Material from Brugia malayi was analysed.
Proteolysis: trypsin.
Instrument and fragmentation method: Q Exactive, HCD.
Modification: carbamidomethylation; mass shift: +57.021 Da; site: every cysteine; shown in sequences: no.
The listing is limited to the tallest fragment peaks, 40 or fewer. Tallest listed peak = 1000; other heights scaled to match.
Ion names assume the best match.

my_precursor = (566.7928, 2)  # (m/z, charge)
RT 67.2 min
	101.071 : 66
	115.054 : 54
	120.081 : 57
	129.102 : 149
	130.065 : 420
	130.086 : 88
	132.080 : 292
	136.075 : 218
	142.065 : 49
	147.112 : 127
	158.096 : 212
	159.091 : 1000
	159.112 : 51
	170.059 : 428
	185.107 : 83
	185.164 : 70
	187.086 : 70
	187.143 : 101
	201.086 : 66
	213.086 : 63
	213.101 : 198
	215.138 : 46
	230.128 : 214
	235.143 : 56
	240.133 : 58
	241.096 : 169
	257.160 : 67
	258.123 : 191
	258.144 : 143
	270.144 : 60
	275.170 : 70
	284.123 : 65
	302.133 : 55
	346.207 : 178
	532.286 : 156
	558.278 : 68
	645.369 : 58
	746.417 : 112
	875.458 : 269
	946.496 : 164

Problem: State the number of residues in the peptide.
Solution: 9 residues in total.

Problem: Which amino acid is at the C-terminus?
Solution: Lysine [K].

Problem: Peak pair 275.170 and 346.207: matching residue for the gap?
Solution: The step is 71.037; alanine (A) has residue mass 71.037 and matches it.

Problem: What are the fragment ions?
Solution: 159.091 = imm W; 875.458 = y7; 230.128 = a2; 258.123 = b2; 346.207 = y3; 946.496 = y8; 532.286 = y4; 129.102 = y1-H2O; 258.144 = y2-NH3; 147.112 = y1; 746.417 = y6; 187.143 = TL-CO internal; 130.086 = y1-NH3; 275.170 = y2; 558.278 = prec-NH3++; 257.160 = y2-H2O; 101.071 = imm Q; 201.086 = AE internal; 284.123 = AET-H2O internal; 645.369 = y5; 302.133 = AET internal; 215.138 = TL internal

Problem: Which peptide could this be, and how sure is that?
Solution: WAETLWAQK - 99%